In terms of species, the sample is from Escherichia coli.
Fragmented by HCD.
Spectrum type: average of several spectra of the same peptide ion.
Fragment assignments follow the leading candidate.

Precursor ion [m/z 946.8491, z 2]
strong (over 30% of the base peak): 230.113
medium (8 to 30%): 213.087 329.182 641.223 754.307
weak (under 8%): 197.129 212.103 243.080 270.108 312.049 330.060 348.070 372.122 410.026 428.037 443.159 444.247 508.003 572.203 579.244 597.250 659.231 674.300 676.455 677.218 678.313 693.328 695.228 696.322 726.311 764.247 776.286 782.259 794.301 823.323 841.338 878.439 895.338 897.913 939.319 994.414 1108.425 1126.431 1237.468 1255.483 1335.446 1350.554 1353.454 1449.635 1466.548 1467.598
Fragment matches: 197.129 -> int(VP), 212.103 -> y2-H2O, 213.087 -> y2-NH3, 230.113 -> y2, 243.080 -> b2, 329.182 -> y3, 372.122 -> b3, 443.159 -> b4, 572.203 -> b5, 641.223 -> b6-H3PO4, 754.307 -> b7-H3PO4, 841.338 -> b8-H3PO4, 939.319 -> b8, 1353.454 -> b12-H3PO4, 1466.548 -> b13-H3PO4
Interpretation: Q(pyro)MEAES(ph)ISSS(ph)EEIVPN
Estimated confidence: 25%
Other possibilities: Q(pyro)MEAES(ph)ISS(ph)SEEIVPN (25%); Q(pyro)MEAESIS(ph)SS(ph)EEIVPN (20%); Q(pyro)MEAESIS(ph)S(ph)SEEIVPN (15%)